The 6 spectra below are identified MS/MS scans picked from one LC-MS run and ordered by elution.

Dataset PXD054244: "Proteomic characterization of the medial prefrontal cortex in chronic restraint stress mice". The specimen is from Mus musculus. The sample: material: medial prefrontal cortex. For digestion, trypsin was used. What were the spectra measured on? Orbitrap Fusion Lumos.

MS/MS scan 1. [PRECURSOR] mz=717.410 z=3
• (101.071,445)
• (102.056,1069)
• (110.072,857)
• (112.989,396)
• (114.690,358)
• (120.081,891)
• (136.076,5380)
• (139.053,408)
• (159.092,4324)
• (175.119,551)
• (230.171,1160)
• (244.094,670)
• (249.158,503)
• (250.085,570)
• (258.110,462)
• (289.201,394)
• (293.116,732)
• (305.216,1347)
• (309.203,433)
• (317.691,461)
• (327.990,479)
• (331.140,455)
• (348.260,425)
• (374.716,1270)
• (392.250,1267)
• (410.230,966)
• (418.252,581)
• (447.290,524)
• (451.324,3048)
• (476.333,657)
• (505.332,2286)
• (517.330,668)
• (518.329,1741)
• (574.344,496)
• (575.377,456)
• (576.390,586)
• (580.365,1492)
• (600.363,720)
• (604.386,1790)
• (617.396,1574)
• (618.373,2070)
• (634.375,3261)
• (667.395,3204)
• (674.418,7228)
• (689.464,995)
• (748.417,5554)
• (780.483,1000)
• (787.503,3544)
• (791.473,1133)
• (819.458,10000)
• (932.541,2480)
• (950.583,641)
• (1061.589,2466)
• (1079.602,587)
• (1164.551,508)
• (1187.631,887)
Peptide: (tmtpro)-AAAVGIYEQYLSEK(tmtpro) (99%)
Identified fragments:
• (101.071,445) = imm Q
• (102.056,1069) = imm E
• (110.072,857) = unassigned
• (112.989,396) = unassigned
• (114.690,358) = unassigned
• (120.081,891) = unassigned
• (136.076,5380) = imm Y
• (139.053,408) = unassigned
• (159.092,4324) = unassigned
• (175.119,551) = unassigned
• (230.171,1160) = unassigned
• (244.094,670) = unassigned
• (249.158,503) = unassigned
• (250.085,570) = unassigned
• (258.110,462) = unassigned
• (289.201,394) = unassigned
• (293.116,732) = unassigned
• (305.216,1347) = tag ion
• (309.203,433) = unassigned
• (317.691,461) = unassigned
• (327.990,479) = unassigned
• (331.140,455) = unassigned
• (348.260,425) = a1
• (374.716,1270) = unassigned
• (392.250,1267) = unassigned
• (410.230,966) = unassigned
• (418.252,581) = unassigned
• (447.290,524) = b2
• (451.324,3048) = y1
• (476.333,657) = unassigned
• (505.332,2286) = unassigned
• (517.330,668) = unassigned
• (518.329,1741) = b3
• (574.344,496) = unassigned
• (575.377,456) = unassigned
• (576.390,586) = unassigned
• (580.365,1492) = y2
• (600.363,720) = unassigned
• (604.386,1790) = unassigned
• (617.396,1574) = b4
• (618.373,2070) = unassigned
• (634.375,3261) = unassigned
• (667.395,3204) = y3
• (674.418,7228) = b5
• (689.464,995) = unassigned
• (748.417,5554) = unassigned
• (780.483,1000) = y4
• (787.503,3544) = b6
• (791.473,1133) = unassigned
• (819.458,10000) = unassigned
• (932.541,2480) = unassigned
• (950.583,641) = unassigned
• (1061.589,2466) = b8-H2O
• (1079.602,587) = b8
• (1164.551,508) = unassigned
• (1187.631,887) = unassigned

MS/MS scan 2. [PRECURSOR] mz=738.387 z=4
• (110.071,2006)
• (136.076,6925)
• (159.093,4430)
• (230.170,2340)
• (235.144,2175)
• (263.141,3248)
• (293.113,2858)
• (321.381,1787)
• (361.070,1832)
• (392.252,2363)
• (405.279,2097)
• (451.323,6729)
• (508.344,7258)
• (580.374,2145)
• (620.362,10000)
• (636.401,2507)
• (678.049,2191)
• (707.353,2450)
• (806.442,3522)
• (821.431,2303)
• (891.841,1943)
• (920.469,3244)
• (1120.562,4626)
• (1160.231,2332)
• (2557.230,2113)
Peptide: (tmtpro)-SLDWNAEYEVYVVAENQQGK(tmtpro) (90%)
Identified fragments:
• (110.071,2006) = unassigned
• (136.076,6925) = imm Y
• (159.093,4430) = imm W
• (230.170,2340) = unassigned
• (235.144,2175) = int(VY-CO)
• (263.141,3248) = int(VY)
• (293.113,2858) = int(EY)
• (321.381,1787) = unassigned
• (361.070,1832) = unassigned
• (392.252,2363) = b1
• (405.279,2097) = unassigned
• (451.323,6729) = y1
• (508.344,7258) = y2
• (580.374,2145) = unassigned
• (620.362,10000) = b3
• (636.401,2507) = y3
• (678.049,2191) = unassigned
• (707.353,2450) = unassigned
• (806.442,3522) = b4
• (821.431,2303) = unassigned
• (891.841,1943) = unassigned
• (920.469,3244) = unassigned
• (1120.562,4626) = b7
• (1160.231,2332) = unassigned
• (2557.230,2113) = unassigned

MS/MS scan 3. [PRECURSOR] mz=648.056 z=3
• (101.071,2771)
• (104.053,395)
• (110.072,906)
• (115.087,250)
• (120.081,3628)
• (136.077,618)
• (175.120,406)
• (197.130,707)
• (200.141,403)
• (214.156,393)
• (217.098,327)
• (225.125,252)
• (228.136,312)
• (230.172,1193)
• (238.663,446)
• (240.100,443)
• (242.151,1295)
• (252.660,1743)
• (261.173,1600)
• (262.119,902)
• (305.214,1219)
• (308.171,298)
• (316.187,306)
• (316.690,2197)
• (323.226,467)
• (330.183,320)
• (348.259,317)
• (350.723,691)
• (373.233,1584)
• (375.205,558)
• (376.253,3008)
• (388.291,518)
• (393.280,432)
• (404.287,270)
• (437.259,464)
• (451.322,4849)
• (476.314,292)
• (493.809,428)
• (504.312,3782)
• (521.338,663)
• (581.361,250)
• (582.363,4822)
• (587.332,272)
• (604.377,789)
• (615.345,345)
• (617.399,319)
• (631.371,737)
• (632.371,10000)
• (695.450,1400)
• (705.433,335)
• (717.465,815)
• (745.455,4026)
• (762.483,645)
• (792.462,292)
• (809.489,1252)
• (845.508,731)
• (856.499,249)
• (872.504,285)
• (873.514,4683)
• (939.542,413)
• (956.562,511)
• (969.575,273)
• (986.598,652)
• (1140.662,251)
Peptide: (tmtpro)-AQQLQIFNLMK(tmtpro) (99%)
Identified fragments:
• (101.071,2771) = imm Q
• (104.053,395) = imm M
• (110.072,906) = unassigned
• (115.087,250) = unassigned
• (120.081,3628) = imm F
• (136.077,618) = unassigned
• (175.120,406) = unassigned
• (197.130,707) = unassigned
• (200.141,403) = int(NL-CO)
• (214.156,393) = int(QL-CO)
• (217.098,327) = unassigned
• (225.125,252) = unassigned
• (228.136,312) = int(NL)
• (230.172,1193) = unassigned
• (238.663,446) = unassigned
• (240.100,443) = unassigned
• (242.151,1295) = int(QL)
• (252.660,1743) = unassigned
• (261.173,1600) = unassigned
• (262.119,902) = int(FN)
• (305.214,1219) = tag ion
• (308.171,298) = unassigned
• (316.187,306) = unassigned
• (316.690,2197) = unassigned
• (323.226,467) = unassigned
• (330.183,320) = unassigned
• (348.259,317) = a1
• (350.723,691) = unassigned
• (373.233,1584) = unassigned
• (375.205,558) = int(IFN)
• (376.253,3008) = b1
• (388.291,518) = unassigned
• (393.280,432) = unassigned
• (404.287,270) = unassigned
• (437.259,464) = unassigned
• (451.322,4849) = y1
• (476.314,292) = a2
• (493.809,428) = unassigned
• (504.312,3782) = b2
• (521.338,663) = unassigned
• (581.361,250) = unassigned
• (582.363,4822) = y2
• (587.332,272) = unassigned
• (604.377,789) = a3
• (615.345,345) = b3-NH3
• (617.399,319) = unassigned
• (631.371,737) = unassigned
• (632.371,10000) = b3
• (695.450,1400) = y3
• (705.433,335) = unassigned
• (717.465,815) = a4
• (745.455,4026) = b4
• (762.483,645) = unassigned
• (792.462,292) = y4-NH3
• (809.489,1252) = y4
• (845.508,731) = unassigned
• (856.499,249) = unassigned
• (872.504,285) = unassigned
• (873.514,4683) = b5
• (939.542,413) = unassigned
• (956.562,511) = y5
• (969.575,273) = b6-NH3
• (986.598,652) = b6
• (1140.662,251) = unassigned

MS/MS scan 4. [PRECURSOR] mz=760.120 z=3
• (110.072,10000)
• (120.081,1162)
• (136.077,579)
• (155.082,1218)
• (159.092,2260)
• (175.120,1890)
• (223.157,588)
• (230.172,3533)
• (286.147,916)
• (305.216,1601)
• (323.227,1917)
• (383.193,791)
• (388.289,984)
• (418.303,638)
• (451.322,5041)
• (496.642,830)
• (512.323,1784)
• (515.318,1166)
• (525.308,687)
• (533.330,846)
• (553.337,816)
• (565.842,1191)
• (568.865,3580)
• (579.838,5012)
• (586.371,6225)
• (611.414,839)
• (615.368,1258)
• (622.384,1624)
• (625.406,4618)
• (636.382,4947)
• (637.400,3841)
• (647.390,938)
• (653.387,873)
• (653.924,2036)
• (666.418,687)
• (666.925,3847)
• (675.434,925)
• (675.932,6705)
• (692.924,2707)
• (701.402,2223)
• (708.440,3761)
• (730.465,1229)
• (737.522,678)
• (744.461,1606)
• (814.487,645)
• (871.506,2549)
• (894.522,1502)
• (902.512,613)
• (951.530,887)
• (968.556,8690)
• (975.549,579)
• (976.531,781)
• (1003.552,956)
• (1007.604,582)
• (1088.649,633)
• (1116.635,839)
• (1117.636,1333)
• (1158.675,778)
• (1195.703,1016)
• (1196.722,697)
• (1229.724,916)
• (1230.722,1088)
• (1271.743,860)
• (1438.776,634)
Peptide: (tmtpro)-K(tmtpro)YEELLWAWK(tmtpro) (99%)
Identified fragments:
• (110.072,10000) = unassigned
• (120.081,1162) = unassigned
• (136.077,579) = imm Y
• (155.082,1218) = unassigned
• (159.092,2260) = imm W
• (175.120,1890) = unassigned
• (223.157,588) = unassigned
• (230.172,3533) = unassigned
• (286.147,916) = unassigned
• (305.216,1601) = tag ion
• (323.227,1917) = unassigned
• (383.193,791) = unassigned
• (388.289,984) = unassigned
• (418.303,638) = unassigned
• (451.322,5041) = y1
• (496.642,830) = unassigned
• (512.323,1784) = unassigned
• (515.318,1166) = b3^2
• (525.308,687) = unassigned
• (533.330,846) = unassigned
• (553.337,816) = unassigned
• (565.842,1191) = unassigned
• (568.865,3580) = unassigned
• (579.838,5012) = b4^2
• (586.371,6225) = unassigned
• (611.414,839) = unassigned
• (615.368,1258) = unassigned
• (622.384,1624) = unassigned
• (625.406,4618) = unassigned
• (636.382,4947) = b5^2
• (637.400,3841) = y2
• (647.390,938) = unassigned
• (653.387,873) = unassigned
• (653.924,2036) = unassigned
• (666.418,687) = unassigned
• (666.925,3847) = unassigned
• (675.434,925) = unassigned
• (675.932,6705) = unassigned
• (692.924,2707) = b6^2
• (701.402,2223) = unassigned
• (708.440,3761) = y3
• (730.465,1229) = unassigned
• (737.522,678) = b1
• (744.461,1606) = unassigned
• (814.487,645) = unassigned
• (871.506,2549) = unassigned
• (894.522,1502) = y4
• (902.512,613) = unassigned
• (951.530,887) = unassigned
• (968.556,8690) = unassigned
• (975.549,579) = unassigned
• (976.531,781) = unassigned
• (1003.552,956) = unassigned
• (1007.604,582) = y5
• (1088.649,633) = unassigned
• (1116.635,839) = unassigned
• (1117.636,1333) = unassigned
• (1158.675,778) = b4
• (1195.703,1016) = unassigned
• (1196.722,697) = unassigned
• (1229.724,916) = unassigned
• (1230.722,1088) = unassigned
• (1271.743,860) = b5
• (1438.776,634) = unassigned

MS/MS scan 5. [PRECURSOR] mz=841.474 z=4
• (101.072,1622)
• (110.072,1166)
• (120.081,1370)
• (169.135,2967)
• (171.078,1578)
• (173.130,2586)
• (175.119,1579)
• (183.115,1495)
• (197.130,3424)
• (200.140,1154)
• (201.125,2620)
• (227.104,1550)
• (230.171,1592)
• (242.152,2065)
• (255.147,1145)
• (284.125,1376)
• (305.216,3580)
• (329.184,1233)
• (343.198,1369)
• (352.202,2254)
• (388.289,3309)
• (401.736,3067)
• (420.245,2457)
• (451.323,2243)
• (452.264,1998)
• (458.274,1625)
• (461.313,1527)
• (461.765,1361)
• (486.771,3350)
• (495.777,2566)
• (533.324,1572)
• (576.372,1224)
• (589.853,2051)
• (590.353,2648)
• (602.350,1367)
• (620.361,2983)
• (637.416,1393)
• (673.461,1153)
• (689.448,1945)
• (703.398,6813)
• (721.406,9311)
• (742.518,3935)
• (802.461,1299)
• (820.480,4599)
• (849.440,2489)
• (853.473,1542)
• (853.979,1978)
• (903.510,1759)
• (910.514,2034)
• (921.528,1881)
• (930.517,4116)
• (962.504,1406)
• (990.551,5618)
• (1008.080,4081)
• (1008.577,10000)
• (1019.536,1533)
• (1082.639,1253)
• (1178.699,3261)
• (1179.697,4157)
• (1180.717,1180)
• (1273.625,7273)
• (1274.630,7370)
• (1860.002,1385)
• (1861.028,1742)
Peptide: (tmtpro)-DLSTVTSLQVPVLK(tmtpro)PMDLMVEVSPR (90%)
Identified fragments:
• (101.072,1622) = imm Q
• (110.072,1166) = unassigned
• (120.081,1370) = unassigned
• (169.135,2967) = unassigned
• (171.078,1578) = unassigned
• (173.130,2586) = unassigned
• (175.119,1579) = y1
• (183.115,1495) = unassigned
• (197.130,3424) = unassigned
• (200.140,1154) = unassigned
• (201.125,2620) = unassigned
• (227.104,1550) = unassigned
• (230.171,1592) = unassigned
• (242.152,2065) = unassigned
• (255.147,1145) = y2-NH3
• (284.125,1376) = unassigned
• (305.216,3580) = tag ion
• (329.184,1233) = int(SLQ)
• (343.198,1369) = unassigned
• (352.202,2254) = unassigned
• (388.289,3309) = unassigned
• (401.736,3067) = unassigned
• (420.245,2457) = b1
• (451.323,2243) = unassigned
• (452.264,1998) = unassigned
• (458.274,1625) = y4
• (461.313,1527) = unassigned
• (461.765,1361) = unassigned
• (486.771,3350) = unassigned
• (495.777,2566) = unassigned
• (533.324,1572) = b2
• (576.372,1224) = unassigned
• (589.853,2051) = unassigned
• (590.353,2648) = unassigned
• (602.350,1367) = b3-H2O
• (620.361,2983) = b3
• (637.416,1393) = unassigned
• (673.461,1153) = unassigned
• (689.448,1945) = unassigned
• (703.398,6813) = b4-H2O
• (721.406,9311) = b4
• (742.518,3935) = int(PVLK(tmtpro))
• (802.461,1299) = b5-H2O
• (820.480,4599) = b5
• (849.440,2489) = unassigned
• (853.473,1542) = y12^2
• (853.979,1978) = y12^2 iso1
• (903.510,1759) = b6-H2O
• (910.514,2034) = unassigned
• (921.528,1881) = b6
• (930.517,4116) = y8
• (962.504,1406) = unassigned
• (990.551,5618) = b7-H2O
• (1008.080,4081) = y15^2
• (1008.577,10000) = b7
• (1019.536,1533) = unassigned
• (1082.639,1253) = unassigned
• (1178.699,3261) = unassigned
• (1179.697,4157) = unassigned
• (1180.717,1180) = unassigned
• (1273.625,7273) = y11
• (1274.630,7370) = y11 iso1
• (1860.002,1385) = unassigned
• (1861.028,1742) = unassigned

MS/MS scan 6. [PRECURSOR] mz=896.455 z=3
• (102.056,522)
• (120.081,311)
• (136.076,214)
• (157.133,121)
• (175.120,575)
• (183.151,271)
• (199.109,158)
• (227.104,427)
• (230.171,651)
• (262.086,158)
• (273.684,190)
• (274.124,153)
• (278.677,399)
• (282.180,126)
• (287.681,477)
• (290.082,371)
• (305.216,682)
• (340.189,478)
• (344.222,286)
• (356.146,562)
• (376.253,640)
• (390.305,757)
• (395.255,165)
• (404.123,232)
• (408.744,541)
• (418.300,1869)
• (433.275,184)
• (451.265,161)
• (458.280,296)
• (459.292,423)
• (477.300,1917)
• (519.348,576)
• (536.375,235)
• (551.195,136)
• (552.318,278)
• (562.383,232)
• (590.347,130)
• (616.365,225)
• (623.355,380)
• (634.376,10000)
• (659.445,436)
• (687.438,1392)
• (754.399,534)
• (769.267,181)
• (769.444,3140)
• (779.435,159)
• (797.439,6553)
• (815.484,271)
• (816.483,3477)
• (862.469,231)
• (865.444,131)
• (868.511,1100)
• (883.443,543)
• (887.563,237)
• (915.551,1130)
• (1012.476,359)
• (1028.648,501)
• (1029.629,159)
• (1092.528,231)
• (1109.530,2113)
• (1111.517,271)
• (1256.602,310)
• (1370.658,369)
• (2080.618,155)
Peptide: (tmtpro)-ATPIEVLC(cam)ENFPEEMATYLR (99%)
Identified fragments:
• (102.056,522) = imm E
• (120.081,311) = imm F
• (136.076,214) = imm Y
• (157.133,121) = unassigned
• (175.120,575) = y1
• (183.151,271) = unassigned
• (199.109,158) = unassigned
• (227.104,427) = unassigned
• (230.171,651) = unassigned
• (262.086,158) = unassigned
• (273.684,190) = unassigned
• (274.124,153) = unassigned
• (278.677,399) = unassigned
• (282.180,126) = unassigned
• (287.681,477) = unassigned
• (290.082,371) = unassigned
• (305.216,682) = tag ion
• (340.189,478) = int(PIE)
• (344.222,286) = unassigned
• (356.146,562) = int(PEE)
• (376.253,640) = b1
• (390.305,757) = unassigned
• (395.255,165) = unassigned
• (404.123,232) = int(C(cam)EN)
• (408.744,541) = unassigned
• (418.300,1869) = unassigned
• (433.275,184) = unassigned
• (451.265,161) = y3
• (458.280,296) = unassigned
• (459.292,423) = b2-H2O
• (477.300,1917) = b2
• (519.348,576) = unassigned
• (536.375,235) = unassigned
• (551.195,136) = int(C(cam)ENF)
• (552.318,278) = y4
• (562.383,232) = unassigned
• (590.347,130) = unassigned
• (616.365,225) = unassigned
• (623.355,380) = y5
• (634.376,10000) = unassigned
• (659.445,436) = a4
• (687.438,1392) = b4
• (754.399,534) = y6
• (769.267,181) = unassigned
• (769.444,3140) = unassigned
• (779.435,159) = unassigned
• (797.439,6553) = unassigned
• (815.484,271) = unassigned
• (816.483,3477) = b5
• (862.469,231) = unassigned
• (865.444,131) = unassigned
• (868.511,1100) = unassigned
• (883.443,543) = y7
• (887.563,237) = unassigned
• (915.551,1130) = b6
• (1012.476,359) = y8
• (1028.648,501) = b7
• (1029.629,159) = unassigned
• (1092.528,231) = unassigned
• (1109.530,2113) = y9
• (1111.517,271) = unassigned
• (1256.602,310) = y10
• (1370.658,369) = y11
• (2080.618,155) = unassigned